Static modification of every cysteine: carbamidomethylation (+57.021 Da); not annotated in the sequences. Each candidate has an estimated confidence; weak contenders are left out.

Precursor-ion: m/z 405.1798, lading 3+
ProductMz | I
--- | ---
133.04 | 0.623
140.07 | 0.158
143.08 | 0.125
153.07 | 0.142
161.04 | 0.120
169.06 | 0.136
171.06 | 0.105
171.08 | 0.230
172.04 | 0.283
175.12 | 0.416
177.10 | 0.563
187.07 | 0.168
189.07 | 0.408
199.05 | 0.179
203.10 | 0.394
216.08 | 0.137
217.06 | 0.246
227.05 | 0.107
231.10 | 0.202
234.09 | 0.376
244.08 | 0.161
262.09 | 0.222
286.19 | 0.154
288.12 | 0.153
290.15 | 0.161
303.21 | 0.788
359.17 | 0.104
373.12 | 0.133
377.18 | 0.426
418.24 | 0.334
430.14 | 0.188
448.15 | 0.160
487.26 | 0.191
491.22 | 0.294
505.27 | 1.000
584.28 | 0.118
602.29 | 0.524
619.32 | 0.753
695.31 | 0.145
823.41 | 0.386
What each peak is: y2 (303.21); y3 (418.24); y4 (505.27); y5 (619.32); y7 (823.41); b2 (262.09); b4 (448.15); y2-NH3 (286.19); y4-H2O (487.26); y5-NH3 (602.29); b2-H2O (244.08); b3-H2O (373.12); b4-H2O (430.14); a1 (133.04); a2 (234.09); internal EG-H2O (169.06); internal EG (187.07); internal TE-CO (203.10); internal TE (231.10); internal TEG (288.12); internal SDR (359.17)
Sequences that fit:
- CTEGFNSDRK (99%)
PTMs: only the fixed ones
Chemical formula: C48H76N16O19S
Intensity explained: 62%
From protein: Vitronectin (VTN, F6V881)
Position in protein: 28-37
Protein's organism: Equus caballus
Neutral mass: 1212.518 Da
Order taken from the database: C1-T2, R9-K10

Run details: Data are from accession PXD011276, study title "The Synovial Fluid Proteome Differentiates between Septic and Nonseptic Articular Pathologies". This sample is of Equus caballus origin. Digest: trypsin. Data were collected on Q Exactive.